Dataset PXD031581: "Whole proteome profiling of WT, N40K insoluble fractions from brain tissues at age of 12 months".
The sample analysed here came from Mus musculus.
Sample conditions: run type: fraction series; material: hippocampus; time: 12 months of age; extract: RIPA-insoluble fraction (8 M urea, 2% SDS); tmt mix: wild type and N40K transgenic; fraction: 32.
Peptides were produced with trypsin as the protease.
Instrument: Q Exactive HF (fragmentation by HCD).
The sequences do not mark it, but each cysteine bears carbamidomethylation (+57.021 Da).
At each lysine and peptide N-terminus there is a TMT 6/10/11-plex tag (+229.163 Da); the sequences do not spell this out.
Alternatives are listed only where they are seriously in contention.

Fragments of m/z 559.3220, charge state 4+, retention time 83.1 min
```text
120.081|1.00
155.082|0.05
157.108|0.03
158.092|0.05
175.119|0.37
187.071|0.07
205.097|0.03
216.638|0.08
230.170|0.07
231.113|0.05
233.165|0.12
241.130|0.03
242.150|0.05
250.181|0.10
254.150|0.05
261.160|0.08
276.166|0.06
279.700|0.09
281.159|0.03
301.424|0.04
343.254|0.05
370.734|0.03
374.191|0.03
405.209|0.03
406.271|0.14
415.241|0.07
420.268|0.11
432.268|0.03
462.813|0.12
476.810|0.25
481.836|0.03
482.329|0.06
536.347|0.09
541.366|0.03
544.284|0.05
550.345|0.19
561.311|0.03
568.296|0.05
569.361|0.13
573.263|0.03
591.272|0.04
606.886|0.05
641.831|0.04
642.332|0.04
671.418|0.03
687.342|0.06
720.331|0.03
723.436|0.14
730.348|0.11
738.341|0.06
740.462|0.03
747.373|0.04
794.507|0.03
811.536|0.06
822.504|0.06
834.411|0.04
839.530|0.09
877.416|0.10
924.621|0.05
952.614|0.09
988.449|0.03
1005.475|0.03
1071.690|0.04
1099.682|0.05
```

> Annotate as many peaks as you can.
175.119 → y1
432.268 → y3
216.638 → y3^2
561.311 → y4
281.159 → y4^2
747.373 → y6
374.191 → y6^2
568.296 → y9^2
641.831 → y10^2
343.254 → b1
250.181 → b2^2
740.462 → b5
370.734 → b5^2
839.530 → b6
420.268 → b6^2
952.614 → b7
476.810 → b7^2
1099.682 → b8
550.345 → b8^2
606.886 → b9^2
157.108 → y1-H2O
158.092 → y1-NH3
415.241 → y3-NH3
544.284 → y4-NH3
730.348 → y6-NH3
877.416 → y7-NH3
1005.475 → y8-NH3
482.329 → b2-NH3
569.361 → b3-NH3
723.436 → b5-NH3
822.504 → b6-NH3
811.536 → a6
924.621 → a7
1071.690 → a8
155.082 → int PG
187.071 → int GE
205.097 → int FG
233.165 → int LF-CO
242.150 → int LQ
254.150 → int PGV
261.160 → int LF
120.081 → imm. F
230.170 → whole tag
642.332 → y10^2 isotope

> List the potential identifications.
LRSPGVLFLQFGEETRR, probability 0.99

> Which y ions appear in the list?
y1, y3, y4, y6, y9 and y10.